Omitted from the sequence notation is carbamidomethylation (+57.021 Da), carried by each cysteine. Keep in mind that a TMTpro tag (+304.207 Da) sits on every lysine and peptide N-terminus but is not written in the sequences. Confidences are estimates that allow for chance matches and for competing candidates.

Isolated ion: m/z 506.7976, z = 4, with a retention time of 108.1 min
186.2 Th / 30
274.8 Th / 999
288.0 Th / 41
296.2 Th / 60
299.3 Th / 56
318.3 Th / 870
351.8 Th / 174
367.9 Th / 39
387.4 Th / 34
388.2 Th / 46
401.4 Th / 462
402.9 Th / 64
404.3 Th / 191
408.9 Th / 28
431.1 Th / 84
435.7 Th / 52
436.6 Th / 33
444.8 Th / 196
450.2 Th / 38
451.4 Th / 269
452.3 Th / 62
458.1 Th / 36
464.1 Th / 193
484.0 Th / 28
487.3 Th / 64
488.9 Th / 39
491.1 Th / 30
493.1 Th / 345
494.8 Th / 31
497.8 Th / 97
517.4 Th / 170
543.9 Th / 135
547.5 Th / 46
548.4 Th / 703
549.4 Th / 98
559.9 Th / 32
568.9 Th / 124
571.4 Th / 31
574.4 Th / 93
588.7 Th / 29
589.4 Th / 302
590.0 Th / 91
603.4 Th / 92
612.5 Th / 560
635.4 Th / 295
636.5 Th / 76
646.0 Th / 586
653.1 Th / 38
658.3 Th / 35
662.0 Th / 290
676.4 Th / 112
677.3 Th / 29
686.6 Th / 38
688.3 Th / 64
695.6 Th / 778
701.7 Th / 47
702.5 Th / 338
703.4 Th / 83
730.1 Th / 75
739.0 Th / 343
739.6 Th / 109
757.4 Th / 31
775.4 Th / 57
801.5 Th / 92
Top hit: VLGQVSCELVSPK (confidence 99%)
PTMs: only the fixed ones; Calculated monoisotopic mass: 2023.1633 Da; Precursor mass error: -1.0 ppm; Order not shown by the fragments: none
Explained peaks: 274.8 y2++; 318.3 y3++; 695.6 b10++; 548.4 y2; 646.0 b9++; 612.5 y8++; 739.0 b11++; 702.5 b4; 589.4 b8++; 635.4 y3; 662.0 y9++; 451.4 y1; 444.8 b6++; 404.3 b1; 351.8 b4++; 517.4 b2; 568.9 y7++; 549.4 y2 13C; 574.4 b3; 801.5 b5; 603.4 y8-H2O++; 703.4 b4 13C; 636.5 y3 13C; 452.3 y1 13C; 488.9 y6++

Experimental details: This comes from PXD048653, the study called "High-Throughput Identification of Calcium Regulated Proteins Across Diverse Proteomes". In terms of species, the sample is from Homo sapiens. Recorded for this sample: strain: HEK293T; material: cell lysate, soluble fraction after heating; treatment: thermal gradient 42-62 °C (PISA); fraction: 2. The sample was digested using trypsin. Instrument used: Orbitrap Eclipse. Fragmentation used: CID. Fragment m/z values are accurate only to about 0.5.